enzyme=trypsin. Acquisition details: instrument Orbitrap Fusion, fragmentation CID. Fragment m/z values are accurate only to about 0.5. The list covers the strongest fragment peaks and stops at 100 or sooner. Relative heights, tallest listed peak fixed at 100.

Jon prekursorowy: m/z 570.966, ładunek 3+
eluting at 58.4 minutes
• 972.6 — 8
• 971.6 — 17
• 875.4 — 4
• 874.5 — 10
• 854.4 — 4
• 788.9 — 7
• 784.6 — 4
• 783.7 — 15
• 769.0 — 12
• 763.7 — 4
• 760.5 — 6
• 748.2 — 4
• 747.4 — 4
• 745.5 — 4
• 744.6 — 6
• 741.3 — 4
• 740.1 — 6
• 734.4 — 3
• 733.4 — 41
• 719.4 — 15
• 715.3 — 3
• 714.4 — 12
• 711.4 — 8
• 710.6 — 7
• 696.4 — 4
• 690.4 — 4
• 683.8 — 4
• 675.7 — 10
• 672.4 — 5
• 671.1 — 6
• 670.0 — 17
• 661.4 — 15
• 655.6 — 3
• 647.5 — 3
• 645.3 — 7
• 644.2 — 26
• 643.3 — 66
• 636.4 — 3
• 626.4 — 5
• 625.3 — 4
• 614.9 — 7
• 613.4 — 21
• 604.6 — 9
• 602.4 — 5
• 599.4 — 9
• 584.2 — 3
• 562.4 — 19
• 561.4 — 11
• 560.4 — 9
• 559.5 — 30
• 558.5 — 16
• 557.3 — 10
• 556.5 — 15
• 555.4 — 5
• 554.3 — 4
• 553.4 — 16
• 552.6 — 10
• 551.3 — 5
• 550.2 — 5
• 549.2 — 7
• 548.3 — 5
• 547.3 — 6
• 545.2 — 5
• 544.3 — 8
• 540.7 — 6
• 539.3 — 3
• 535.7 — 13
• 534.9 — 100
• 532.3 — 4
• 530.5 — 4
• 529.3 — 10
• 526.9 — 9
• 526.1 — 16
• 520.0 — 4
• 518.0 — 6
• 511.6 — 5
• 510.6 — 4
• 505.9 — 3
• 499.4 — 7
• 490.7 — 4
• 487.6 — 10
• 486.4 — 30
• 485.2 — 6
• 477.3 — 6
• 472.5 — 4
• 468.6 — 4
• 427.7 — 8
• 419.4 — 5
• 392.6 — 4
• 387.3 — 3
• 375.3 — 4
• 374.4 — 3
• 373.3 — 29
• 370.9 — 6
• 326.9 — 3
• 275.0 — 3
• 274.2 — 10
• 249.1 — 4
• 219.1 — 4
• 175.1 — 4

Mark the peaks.
175.1 [y1]; 274.2 [y2]; 373.3 [y3]; 599.4 [y5]; 714.4 [y6]; 874.5 [y7]; 971.6 [y8]; 534.9 [y9++]; 529.3 [b4]; 643.3 [b5]; 613.4 [b10++]; 670.0 [b11++]; 719.4 [b12++]; 769.0 [b13++]; 696.4 [y6-H2O]; 625.3 [b5-H2O]; 486.4 [y4 or y8++]; 374.4 [y3 isotope]; 644.2 [b5 isotope]; 715.3 [y6 isotope]; 875.4 [y7 isotope]; 972.6 [y8 isotope]

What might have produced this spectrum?
HYLDNPPC(cam)DLLVVR, probability 0.99